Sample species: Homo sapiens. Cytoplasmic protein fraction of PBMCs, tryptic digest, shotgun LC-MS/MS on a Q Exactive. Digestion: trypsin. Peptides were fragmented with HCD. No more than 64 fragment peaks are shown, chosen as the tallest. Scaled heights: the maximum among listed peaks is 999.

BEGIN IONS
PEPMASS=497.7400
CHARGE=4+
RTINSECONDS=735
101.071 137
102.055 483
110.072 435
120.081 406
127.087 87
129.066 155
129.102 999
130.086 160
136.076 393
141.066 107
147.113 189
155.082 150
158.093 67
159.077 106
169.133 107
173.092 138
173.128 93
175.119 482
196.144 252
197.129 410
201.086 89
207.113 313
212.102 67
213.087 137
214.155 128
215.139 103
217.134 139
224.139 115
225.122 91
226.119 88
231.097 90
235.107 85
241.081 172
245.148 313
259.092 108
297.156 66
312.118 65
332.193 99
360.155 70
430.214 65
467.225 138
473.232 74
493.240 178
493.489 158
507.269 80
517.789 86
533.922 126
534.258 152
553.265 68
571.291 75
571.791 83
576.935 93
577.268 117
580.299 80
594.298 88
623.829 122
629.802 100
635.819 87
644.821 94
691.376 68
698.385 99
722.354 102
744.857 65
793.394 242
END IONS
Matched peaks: 175.12 y1 | 245.15 y4++ | 580.30 y10++ | 644.82 y11++ | 430.21 y11+++ | 473.23 y12+++ | 744.86 y13++ | 158.09 y1-NH3 | 507.27 y9-NH3++ | 571.29 y10-H2O++ | 571.79 y10-NH3++ | 635.82 y11-H2O++ | 224.14 b2-H2O | 225.12 b2-NH3 | 553.27 b5-H2O | 101.07 a1 | 214.16 a2 | 493.24 precursor-H2O++++ | 493.49 precursor-NH3++++ | 102.06 imm. E
Peptide call: QLEEAEEEAQRAN[Deamidated]ASRR
Confidence: moderate
Alternative assignments: QLEEAEEEAQ[Deamidated]RANASRR - very weak
The doubt is over which residue is modified.
Organism: Homo sapiens